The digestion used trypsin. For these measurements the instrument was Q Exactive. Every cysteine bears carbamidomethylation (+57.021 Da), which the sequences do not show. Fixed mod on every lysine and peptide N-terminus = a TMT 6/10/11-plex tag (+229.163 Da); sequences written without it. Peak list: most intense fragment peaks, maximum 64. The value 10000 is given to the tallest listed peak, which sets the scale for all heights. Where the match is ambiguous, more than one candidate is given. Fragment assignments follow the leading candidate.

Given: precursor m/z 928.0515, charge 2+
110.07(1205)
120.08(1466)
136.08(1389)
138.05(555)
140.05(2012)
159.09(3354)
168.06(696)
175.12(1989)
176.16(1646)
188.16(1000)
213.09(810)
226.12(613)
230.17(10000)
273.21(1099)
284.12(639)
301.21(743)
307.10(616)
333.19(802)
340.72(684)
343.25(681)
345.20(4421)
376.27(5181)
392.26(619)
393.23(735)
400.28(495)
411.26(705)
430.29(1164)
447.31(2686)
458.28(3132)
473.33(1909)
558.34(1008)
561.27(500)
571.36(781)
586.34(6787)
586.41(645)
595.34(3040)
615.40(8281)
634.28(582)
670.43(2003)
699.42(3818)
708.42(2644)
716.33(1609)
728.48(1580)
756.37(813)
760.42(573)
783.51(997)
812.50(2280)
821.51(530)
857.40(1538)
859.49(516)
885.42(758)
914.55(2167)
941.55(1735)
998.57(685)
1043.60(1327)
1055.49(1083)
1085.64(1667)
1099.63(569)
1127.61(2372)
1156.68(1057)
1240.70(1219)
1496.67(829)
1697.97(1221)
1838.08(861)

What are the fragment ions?
whole tag at 230.17, y4 at 615.40, b3 at 586.34, y1 at 376.27, b1 at 345.20, b4 at 699.42, b2 at 458.28, y2 at 447.31, b8 at 1127.61, b5 at 812.50, y7 at 914.55, b6 at 941.55, y5 at 728.48, y8 at 1043.60, b9 at 1240.70, a2 at 430.29, y9 at 1156.68, a3 at 558.34, b7 at 998.57

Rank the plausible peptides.
DLQILEGELPAAK
Chance of being right: 99%

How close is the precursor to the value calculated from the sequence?
We calculate m/z 928.0507, so the error is +0.9 ppm.

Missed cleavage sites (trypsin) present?
No missed sites.

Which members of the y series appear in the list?
y1, y2, y4, y5, y7, y8 and y9.

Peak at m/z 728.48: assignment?
The peak at m/z 728.48 is assigned to y5, which represents the last 5 residues (LPAAK), charge 1+.